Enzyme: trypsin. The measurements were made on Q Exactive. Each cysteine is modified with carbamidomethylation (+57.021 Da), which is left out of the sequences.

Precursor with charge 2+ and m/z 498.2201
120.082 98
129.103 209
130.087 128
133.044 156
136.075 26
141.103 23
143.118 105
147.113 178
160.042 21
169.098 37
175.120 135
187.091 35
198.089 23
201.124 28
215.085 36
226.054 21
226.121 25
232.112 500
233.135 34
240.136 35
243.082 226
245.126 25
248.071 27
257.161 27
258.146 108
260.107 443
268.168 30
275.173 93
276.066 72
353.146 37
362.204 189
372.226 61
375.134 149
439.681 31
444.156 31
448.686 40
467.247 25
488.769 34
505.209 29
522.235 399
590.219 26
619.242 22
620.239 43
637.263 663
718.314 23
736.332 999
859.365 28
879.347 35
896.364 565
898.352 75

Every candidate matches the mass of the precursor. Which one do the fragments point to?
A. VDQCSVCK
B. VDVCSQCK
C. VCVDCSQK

The answer is VCVDCSQK, option C. Number of matched b and y ions: 4 for A, 4 for B and 9 for C.

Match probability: 0.99
Peak labels: 129.103 [y1-H2O]; 130.087 [y1-NH3]; 133.044 [immonium C(cam)]; 147.113 [y1]; 232.112 [a2]; 248.071 [int CS]; 257.161 [y2-H2O]; 258.146 [y2-NH3]; 260.107 [b2]; 275.173 [y2]; 276.066 [int DC]; 362.204 [y3]; 375.134 [int CVD]; 439.681 [y7-H2O²⁺]; 448.686 [y7²⁺]; 505.209 [y4-NH3]; 522.235 [y4]; 620.239 [y5-NH3]; 637.263 [y5]; 718.314 [y6-H2O]; 736.332 [y6]; 896.364 [y7]